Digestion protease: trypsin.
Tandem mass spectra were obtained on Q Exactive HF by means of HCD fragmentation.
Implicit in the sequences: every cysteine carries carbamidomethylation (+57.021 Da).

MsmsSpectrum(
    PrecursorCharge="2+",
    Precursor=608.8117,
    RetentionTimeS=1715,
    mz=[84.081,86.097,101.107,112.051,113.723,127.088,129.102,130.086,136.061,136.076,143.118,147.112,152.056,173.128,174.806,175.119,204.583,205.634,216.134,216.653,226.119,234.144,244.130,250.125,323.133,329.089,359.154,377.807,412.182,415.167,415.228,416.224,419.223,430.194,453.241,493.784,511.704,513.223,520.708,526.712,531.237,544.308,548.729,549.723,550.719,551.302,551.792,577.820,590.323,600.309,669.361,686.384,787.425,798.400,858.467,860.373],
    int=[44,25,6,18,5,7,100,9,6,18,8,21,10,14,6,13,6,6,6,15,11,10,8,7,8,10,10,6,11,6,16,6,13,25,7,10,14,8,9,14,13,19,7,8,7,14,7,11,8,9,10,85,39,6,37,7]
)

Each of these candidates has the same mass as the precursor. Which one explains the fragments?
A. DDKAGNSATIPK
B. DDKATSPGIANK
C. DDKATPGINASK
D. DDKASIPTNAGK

C
The matched b and y ions number 8 for A, 9 for B, 12 for C and 7 for D.

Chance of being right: 0.99
Fragment assignments: 147.112: y(1), 234.144: y(2), 419.223: y(4), 686.384: y(7), 787.425: y(8), 858.467: y(9), 493.784: y(10)^2, 551.302: y(11)^2, 359.154: b(3), 430.194: b(4), 531.237: b(5), 798.400: b(8), 129.102: y(1)-H2O, 130.086: y(1)-NH3, 216.134: y(2)-H2O, 669.361: y(7)-NH3, 412.182: b(4)-H2O, 513.223: b(5)-H2O, 600.309: precursor-NH3^2, 244.130: int(DK), 453.241: int(PGINA), 84.081: immonium K-NH3, 86.097: immonium L/I, 101.107: immonium K